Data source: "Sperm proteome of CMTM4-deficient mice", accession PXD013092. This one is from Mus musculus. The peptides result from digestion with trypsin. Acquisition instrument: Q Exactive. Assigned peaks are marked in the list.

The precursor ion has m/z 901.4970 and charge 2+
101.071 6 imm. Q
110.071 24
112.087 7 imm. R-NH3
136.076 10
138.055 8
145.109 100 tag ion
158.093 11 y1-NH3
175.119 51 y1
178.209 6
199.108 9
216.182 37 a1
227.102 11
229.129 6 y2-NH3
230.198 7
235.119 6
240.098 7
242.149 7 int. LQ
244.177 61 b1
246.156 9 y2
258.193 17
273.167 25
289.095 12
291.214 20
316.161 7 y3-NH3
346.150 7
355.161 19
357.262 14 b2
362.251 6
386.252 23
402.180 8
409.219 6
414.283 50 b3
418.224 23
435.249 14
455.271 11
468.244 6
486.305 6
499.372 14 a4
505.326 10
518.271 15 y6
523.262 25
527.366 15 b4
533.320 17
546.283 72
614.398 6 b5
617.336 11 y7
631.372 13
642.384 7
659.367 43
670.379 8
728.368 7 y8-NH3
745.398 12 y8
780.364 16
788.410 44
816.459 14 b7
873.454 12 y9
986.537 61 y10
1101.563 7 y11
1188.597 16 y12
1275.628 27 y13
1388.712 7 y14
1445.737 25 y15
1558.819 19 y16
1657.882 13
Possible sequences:
- (itraq4)-VIGLSSDLQQVGGASAR - firm
Modified residues: an iTRAQ 4-plex tag on the N-terminus; Elemental formula: C73[13C]3H132N23[15N]O26; Calculated mass: 1800.9816 Da; Matched intensity: 53%; Protein: Eukaryotic translation initiation factor 3 subunit F (Eif3f, Q9DCH4); Position in protein: 266-282; Protein's organism: Mus musculus; Order not shown by the fragments: G12-S15